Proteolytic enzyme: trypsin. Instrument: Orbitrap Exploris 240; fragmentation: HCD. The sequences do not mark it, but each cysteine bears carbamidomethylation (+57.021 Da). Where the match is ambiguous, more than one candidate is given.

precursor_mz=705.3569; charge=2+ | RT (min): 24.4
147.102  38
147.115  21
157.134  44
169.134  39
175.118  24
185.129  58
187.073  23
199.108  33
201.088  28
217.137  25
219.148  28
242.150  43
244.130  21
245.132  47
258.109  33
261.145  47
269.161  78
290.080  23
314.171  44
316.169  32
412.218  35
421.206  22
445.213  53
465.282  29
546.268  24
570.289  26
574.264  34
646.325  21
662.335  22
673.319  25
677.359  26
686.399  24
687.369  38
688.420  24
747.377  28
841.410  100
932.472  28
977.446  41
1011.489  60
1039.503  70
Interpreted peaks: 147.115 [y1 +K] | 673.319 [y5] | 841.410 [y7 +PA] | 421.206 [y7++] | 1039.503 [y9 +PT] | 185.129 [b2 +IA] | 242.150 [b3 +G] | 157.134 [a2] | 258.109 [int(AGE)]
Candidate: IAGEPTPATYDFK
Match confidence: 90%
Elemental formula: C65H96N14O21
Calculated mass: 1408.6874 Da
Explained intensity: 28%
Backbone bonds with an ion: 6 of 12
Neutral mass: 1408.699 Da
Order not fixed by the main ion series: I1-A2, P5-T6, P7-A8, T9-F12